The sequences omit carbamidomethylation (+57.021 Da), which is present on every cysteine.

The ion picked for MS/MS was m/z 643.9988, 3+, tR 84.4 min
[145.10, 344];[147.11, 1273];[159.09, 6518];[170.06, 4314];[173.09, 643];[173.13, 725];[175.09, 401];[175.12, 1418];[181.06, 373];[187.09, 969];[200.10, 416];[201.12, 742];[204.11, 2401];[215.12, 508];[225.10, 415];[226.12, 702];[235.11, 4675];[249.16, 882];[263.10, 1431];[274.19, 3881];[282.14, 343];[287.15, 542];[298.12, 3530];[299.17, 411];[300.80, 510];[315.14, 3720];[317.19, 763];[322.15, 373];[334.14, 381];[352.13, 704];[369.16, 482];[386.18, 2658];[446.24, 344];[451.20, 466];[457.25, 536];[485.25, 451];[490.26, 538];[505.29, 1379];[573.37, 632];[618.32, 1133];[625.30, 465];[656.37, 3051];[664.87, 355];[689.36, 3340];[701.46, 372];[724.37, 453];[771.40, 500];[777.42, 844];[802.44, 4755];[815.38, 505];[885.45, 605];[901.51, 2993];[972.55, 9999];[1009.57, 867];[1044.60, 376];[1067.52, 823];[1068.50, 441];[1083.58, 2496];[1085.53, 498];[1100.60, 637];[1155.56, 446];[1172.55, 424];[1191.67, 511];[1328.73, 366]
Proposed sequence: DFNPQHFLDDKGQLKK (highly likely, 90%)
Molecular formula: C87H132N24O26
Mass error: +0.1 ppm
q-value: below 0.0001
Protein: Cytochrome P450 2A2 (Cyp2a2, P15149)
Measured neutral mass: 1928.975 Da
Fragment assignments:
| m/z | ion |
|---|---|
| 235.11 | a2 |
| 263.10 | b2 |
| 147.11 | y1 |
| 777.42 | y13²⁺ |
| 573.37 | y5 |
| 1191.67 | y10 |
| 1044.60 | y9 |
| 701.46 | y6 |
| 1328.73 | y11 |
| 664.87 | y11²⁺ |
Likely co-fragmented peptide: WQAVLAQTDVR [z=2] - y1 175.12, y2 274.19, b2 315.14, b3 386.18, b4 485.25, y4 490.26, y5 618.32, y6 689.36, y7 802.44, y8 901.51, y9 972.55, y10 1100.60

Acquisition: Sample source (organism): Rattus norvegicus. Sample conditions: strain: Sprague-Dawley; material: liver; treatment: none (standard diet alone); dose: 0 mg/kg body weight; medium: standard diet; time: 12 weeks. The digestion used trypsin. Spectra were acquired by HCD fragmentation; the instrument was Q Exactive.